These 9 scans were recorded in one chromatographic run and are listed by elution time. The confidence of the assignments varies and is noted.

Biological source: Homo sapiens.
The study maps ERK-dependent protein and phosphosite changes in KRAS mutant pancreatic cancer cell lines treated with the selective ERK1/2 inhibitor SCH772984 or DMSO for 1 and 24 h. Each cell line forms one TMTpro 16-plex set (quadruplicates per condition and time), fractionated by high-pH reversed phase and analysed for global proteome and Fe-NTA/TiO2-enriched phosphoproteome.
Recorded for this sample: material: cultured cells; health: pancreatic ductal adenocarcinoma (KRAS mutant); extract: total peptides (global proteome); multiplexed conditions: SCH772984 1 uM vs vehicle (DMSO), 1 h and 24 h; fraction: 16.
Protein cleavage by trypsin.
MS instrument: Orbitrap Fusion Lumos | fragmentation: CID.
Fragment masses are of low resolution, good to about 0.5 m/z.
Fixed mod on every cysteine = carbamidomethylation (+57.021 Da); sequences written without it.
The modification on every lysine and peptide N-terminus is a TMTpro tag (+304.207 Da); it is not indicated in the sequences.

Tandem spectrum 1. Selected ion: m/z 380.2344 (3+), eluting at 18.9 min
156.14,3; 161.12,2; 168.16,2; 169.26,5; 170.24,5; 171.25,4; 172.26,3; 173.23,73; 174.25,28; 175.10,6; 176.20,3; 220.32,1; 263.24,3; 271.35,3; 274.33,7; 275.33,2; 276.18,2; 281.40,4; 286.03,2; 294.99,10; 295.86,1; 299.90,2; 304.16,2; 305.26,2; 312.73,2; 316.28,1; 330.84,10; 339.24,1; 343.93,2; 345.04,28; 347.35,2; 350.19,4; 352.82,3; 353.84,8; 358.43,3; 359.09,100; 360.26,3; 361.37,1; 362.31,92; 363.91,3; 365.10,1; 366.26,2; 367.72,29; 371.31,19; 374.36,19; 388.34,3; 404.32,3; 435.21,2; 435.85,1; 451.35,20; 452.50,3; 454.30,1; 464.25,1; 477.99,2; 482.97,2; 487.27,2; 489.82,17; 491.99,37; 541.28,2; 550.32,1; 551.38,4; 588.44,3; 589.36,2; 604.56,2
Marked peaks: 345.04 b(4)^2, 362.31 b(1), 374.36 prec-H2O^3, 451.35 y(3), 452.50 y(3) 13C
Possible peptides:
1) GQVVLYR, probability 55%
Measured neutral mass: 1137.681 Da

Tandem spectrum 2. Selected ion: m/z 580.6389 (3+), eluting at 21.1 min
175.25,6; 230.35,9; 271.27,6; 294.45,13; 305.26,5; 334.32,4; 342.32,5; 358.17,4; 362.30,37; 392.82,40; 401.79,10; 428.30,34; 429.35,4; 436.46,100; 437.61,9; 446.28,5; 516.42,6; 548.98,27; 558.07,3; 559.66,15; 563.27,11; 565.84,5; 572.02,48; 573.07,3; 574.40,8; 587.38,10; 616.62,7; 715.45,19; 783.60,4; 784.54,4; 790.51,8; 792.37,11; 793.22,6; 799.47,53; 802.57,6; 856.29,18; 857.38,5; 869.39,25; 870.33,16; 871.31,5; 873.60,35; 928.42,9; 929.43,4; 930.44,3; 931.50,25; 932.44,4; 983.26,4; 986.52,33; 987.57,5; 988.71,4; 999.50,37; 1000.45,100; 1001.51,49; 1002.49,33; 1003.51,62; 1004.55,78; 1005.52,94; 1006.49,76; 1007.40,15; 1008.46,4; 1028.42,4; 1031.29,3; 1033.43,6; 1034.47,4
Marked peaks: no assignments
Possible peptides: none found
Measured neutral mass: 1738.895 Da

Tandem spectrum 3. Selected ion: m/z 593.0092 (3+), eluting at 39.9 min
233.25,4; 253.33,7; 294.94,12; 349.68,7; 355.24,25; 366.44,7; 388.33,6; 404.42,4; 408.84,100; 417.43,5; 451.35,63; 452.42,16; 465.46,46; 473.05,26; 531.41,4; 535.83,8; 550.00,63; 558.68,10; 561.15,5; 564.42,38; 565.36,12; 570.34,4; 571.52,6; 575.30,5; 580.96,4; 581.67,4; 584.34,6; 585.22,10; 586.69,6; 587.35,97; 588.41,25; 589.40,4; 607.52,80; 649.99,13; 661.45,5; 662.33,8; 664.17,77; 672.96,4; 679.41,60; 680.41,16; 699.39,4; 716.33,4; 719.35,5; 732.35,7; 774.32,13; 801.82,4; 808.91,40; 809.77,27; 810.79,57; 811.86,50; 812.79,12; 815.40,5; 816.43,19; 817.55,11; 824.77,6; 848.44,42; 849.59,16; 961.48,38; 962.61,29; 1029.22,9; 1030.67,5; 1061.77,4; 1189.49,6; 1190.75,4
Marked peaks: 408.84 y(4)^2, 451.35 y(1), 452.42 y(1) 13C, 465.46 y(5)^2, 550.00 b(8)^2, 558.68 y(7)^2, 564.42 y(2), 565.36 y(2) 13C, 587.35 prec-H2O^3, 607.52 b(9)^2, 661.45 y(3)-H2O, 662.33 b(4), 664.17 b(10)^2, 679.41 y(3), 680.41 y(3) 13C, 699.39 y(10)-H2O^2, 719.35 b(5), 816.43 y(4), 817.55 y(4) 13C, 848.44 b(6), 849.59 b(6) 13C, 961.48 b(7), 962.61 b(7) 13C
Possible peptides:
1) GTQAGEIHDLK, probability 90%
Chemical formula: C65[13C]14H131N17[15N]4O24 | Precursor error: +1.7 ppm | Taxon: Homo sapiens | Measured neutral mass: 1776.006 Da

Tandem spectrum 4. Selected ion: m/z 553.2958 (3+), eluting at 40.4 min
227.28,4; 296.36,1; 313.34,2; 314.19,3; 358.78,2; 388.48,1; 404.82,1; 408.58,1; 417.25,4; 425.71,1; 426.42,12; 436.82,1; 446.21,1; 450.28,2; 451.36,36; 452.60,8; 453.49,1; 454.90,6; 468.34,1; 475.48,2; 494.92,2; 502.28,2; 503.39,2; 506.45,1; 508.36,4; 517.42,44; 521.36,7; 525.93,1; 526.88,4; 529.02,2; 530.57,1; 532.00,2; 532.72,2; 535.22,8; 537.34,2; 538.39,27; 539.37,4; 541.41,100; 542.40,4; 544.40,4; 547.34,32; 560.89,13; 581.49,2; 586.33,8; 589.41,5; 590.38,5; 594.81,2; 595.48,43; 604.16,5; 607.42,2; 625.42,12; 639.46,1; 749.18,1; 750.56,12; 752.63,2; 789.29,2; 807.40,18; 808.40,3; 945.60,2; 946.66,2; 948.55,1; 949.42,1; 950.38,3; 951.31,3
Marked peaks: no assignments
Possible peptides: unidentified
Measured neutral mass: 1656.866 Da

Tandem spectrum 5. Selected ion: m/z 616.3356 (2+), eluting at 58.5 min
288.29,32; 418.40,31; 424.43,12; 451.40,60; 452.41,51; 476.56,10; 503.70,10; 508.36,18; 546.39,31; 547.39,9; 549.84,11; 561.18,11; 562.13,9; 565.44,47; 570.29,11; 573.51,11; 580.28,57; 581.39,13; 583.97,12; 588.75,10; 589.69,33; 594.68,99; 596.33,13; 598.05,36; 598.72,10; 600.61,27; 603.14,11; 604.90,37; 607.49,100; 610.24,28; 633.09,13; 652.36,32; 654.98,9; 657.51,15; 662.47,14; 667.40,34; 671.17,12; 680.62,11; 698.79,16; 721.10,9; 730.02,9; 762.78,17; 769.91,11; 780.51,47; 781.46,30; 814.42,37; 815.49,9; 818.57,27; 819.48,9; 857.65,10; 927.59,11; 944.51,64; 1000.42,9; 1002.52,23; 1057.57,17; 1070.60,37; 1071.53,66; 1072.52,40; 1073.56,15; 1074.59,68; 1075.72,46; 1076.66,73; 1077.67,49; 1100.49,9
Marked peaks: 288.29 y(2), 424.43 a(1), 451.40 y(3), 580.28 y(4), 581.39 y(4) 13C, 607.49 prec-H2O^2, 652.36 b(3), 780.51 y(6), 944.51 b(5), 1057.57 b(6)
Possible peptides:
1) FAEEYLR, probability 35%
2) M(+15.99)LSEYLR, probability 25%
The evidence is split between these peptides.
Measured neutral mass: 1230.657 Da

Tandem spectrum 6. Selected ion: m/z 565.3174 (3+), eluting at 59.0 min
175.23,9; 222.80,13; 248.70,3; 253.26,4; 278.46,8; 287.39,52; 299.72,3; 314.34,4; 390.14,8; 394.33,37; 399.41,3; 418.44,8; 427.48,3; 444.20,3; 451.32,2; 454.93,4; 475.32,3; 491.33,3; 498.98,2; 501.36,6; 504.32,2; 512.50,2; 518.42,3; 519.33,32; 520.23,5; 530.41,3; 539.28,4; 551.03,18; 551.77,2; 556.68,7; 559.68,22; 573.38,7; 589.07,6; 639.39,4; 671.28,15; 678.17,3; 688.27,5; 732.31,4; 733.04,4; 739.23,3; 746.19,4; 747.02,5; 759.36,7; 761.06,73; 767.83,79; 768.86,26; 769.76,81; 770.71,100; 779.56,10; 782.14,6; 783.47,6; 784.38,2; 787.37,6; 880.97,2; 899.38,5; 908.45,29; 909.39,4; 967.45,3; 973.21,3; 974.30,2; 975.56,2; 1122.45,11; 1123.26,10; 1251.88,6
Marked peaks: no assignments
Possible peptides: not identified
Measured neutral mass: 1692.930 Da

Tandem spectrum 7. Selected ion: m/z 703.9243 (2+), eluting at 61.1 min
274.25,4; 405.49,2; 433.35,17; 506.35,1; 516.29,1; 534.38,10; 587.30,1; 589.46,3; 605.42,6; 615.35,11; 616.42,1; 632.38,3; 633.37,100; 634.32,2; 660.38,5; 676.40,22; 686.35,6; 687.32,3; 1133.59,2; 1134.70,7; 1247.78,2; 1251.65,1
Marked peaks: no assignments
Possible peptides: no peptide assigned
Measured neutral mass: 1405.834 Da

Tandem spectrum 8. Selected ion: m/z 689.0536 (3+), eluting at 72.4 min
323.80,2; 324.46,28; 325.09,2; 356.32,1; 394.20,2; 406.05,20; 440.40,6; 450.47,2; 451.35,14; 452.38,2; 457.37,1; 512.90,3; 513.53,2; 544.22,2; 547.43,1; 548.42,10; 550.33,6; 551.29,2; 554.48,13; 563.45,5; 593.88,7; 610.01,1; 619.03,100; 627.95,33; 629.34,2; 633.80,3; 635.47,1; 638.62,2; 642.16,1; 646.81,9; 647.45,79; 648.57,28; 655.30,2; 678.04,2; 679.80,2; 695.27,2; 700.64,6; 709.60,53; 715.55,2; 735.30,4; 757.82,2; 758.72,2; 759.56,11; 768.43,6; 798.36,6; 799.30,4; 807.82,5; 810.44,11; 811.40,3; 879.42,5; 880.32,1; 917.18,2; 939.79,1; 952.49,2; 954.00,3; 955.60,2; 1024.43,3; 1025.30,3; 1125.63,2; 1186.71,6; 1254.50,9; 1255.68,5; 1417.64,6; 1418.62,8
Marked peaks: 440.40 y(5)^2, 451.35 y(1), 452.38 y(1) 13C, 548.42 y(2), 593.88 b(8)^2, 647.45 y(9)^2, 759.56 b(11)^2, 879.42 y(5), 880.32 y(5) 13C, 1186.71 b(8)
Possible peptides:
1) LQPEEADVPAYPK, probability 65%
Measured neutral mass: 2064.139 Da

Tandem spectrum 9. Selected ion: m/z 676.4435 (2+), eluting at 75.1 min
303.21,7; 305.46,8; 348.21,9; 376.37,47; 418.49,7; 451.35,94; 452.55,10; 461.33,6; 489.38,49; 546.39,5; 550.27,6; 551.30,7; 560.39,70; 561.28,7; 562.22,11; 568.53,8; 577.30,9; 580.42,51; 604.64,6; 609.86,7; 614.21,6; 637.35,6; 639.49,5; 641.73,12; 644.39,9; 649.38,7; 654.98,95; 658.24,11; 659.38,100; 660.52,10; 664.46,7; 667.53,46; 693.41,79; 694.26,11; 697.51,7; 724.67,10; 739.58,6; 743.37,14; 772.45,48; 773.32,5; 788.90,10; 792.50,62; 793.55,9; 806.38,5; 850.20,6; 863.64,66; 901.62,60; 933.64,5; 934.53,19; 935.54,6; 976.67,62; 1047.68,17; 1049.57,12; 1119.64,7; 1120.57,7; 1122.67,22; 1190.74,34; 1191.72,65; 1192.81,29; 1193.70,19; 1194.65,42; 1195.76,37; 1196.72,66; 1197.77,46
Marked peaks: 348.21 a(1), 376.37 b(1), 451.35 y(1), 452.55 y(1) 13C, 461.33 a(2), 489.38 b(2), 560.39 b(3), 561.28 b(3) 13C, 580.42 y(2), 659.38 b(4), 660.52 b(4) 13C, 667.53 prec-H2O^2, 693.41 y(3), 694.26 y(3) 13C, 772.45 b(5), 773.32 b(5) 13C, 792.50 y(4), 793.55 y(4) 13C, 863.64 y(5), 901.62 b(6), 976.67 y(6)
Possible peptides:
1) ALAVLEK, probability 90%
Chemical formula: C50[13C]14H112N10[15N]4O16 | Precursor error: -0.5 ppm | Taxon: Homo sapiens | Measured neutral mass: 1350.872 Da